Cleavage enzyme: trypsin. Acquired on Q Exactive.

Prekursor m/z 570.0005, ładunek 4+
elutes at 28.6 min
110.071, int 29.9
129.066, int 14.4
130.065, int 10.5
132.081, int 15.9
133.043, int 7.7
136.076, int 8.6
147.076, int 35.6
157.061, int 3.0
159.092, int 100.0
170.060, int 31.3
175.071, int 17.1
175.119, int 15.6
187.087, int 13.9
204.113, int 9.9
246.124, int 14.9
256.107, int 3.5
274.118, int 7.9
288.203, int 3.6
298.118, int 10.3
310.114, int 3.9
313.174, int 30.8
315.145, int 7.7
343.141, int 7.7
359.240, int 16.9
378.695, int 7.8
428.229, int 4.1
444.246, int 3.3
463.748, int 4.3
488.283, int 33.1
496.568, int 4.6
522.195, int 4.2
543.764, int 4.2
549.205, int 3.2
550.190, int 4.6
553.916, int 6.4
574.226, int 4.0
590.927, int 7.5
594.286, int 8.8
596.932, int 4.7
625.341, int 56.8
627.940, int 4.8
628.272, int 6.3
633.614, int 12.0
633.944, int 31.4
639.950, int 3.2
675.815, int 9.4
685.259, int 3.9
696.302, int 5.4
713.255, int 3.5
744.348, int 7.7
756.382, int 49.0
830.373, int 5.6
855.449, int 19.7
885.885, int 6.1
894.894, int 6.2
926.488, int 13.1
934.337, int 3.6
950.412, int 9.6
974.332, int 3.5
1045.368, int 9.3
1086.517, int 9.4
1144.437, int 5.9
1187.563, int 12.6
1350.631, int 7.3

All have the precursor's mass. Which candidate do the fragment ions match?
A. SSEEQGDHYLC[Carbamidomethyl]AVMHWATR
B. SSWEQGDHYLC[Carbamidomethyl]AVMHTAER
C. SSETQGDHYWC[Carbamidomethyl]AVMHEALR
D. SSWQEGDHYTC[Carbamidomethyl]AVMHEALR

D

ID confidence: 99%
Ion assignments: imm(H) at 110.07; imm(C(cam)) at 133.04; imm(Y) at 136.08; a2 at 147.08; b2-H2O at 157.06; imm(W) at 159.09; b2 at 175.07; y1 at 175.12; int(SW-CO) at 246.12; int(SW-H2O) at 256.11; int(SW) at 274.12; y2 at 288.20; int(GDH) at 310.11; y5++ at 313.17; int(WQ) at 315.15; b3-H2O at 343.14; y3 at 359.24; y6++ at 378.70; y7++ at 428.23; y8++ at 463.75; y4 at 488.28; y12+++ at 496.57; y9++ at 543.76; y14+++ at 553.92; y10++ at 594.29; y15+++ at 596.93; y5 at 625.34; y11++ at 675.82; y12++ at 744.35; y6 at 756.38; y14++ at 830.37; y7 at 855.45; y15-H2O++ at 885.89; y15++ at 894.89; y8 at 926.49; y16-NH3++ at 950.41; y9 at 1086.52; y10 at 1187.56; y11 at 1350.63